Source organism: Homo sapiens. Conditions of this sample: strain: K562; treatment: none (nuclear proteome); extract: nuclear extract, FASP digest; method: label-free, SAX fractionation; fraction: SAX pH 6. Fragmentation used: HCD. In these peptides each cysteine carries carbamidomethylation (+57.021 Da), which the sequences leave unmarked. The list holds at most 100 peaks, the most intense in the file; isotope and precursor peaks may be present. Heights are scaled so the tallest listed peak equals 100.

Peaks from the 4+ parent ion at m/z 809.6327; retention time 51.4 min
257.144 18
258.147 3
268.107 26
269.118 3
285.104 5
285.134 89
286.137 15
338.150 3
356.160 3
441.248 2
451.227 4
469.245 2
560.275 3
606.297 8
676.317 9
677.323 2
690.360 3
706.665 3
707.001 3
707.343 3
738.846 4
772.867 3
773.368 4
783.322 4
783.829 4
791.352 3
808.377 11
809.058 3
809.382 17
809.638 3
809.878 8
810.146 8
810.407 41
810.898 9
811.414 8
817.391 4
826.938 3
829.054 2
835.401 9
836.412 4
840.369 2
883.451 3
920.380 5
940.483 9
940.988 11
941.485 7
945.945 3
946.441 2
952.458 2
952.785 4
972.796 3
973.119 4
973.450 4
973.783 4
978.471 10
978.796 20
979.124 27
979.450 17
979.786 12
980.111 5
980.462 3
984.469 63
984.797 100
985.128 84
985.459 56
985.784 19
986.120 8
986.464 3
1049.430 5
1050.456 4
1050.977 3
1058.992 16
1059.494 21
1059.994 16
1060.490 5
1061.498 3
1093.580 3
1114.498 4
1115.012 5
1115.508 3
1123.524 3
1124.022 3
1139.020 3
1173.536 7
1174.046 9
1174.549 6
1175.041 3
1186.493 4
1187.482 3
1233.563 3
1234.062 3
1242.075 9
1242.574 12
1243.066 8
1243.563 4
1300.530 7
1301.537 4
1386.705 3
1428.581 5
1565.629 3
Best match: FHPGNSIHTQPEVILHQNHEEDNCVQR (0.99)
Modifications: only the fixed ones
Error: +0.1 ppm
Cleavages seen: 14 of 26
Protein: Transcription factor ETV6 (ETV6, P41212)
Position in protein: 134-160
Organism: Homo sapiens
Neutral mass: 3234.502 Da
Order not fixed by the main ion series: P3-I7, T9-Q10, P11-E12, V13-L15, N23-R27
Interpreted peaks:
257.144 a2
258.147 a2 13C
285.134 b2
286.137 b2 13C
560.275 b10++
606.297 PGNSIH internal
676.317 y5
677.323 y5 13C
772.867 y26++++
783.322 y12++
783.829 y12++ 13C
791.352 y6
826.938 b15-H2O++
920.380 y7
945.945 y15++
946.441 y15++ 13C
984.469 y25+++
984.797 y25+++ 13C
985.128 y25+++ 13C2
985.459 y25+++ 13C3
1049.430 y8
1058.992 y17++
1059.494 y17++ 13C
1059.994 y17++ 13C2
1060.490 y17++ 13C3
1114.498 y18-NH3++
1173.536 y19++
1174.046 y19++ 13C
1174.549 y19++ 13C2
1175.041 y19++ 13C3
1186.493 y9
1233.563 y20-NH3++
1234.062 y20-NH3++ 13C
1242.075 y20++
1242.574 y20++ 13C
1243.066 y20++ 13C2
1243.563 y20++ 13C3
1300.530 y10
1301.537 y10 13C
1428.581 y11
1565.629 y12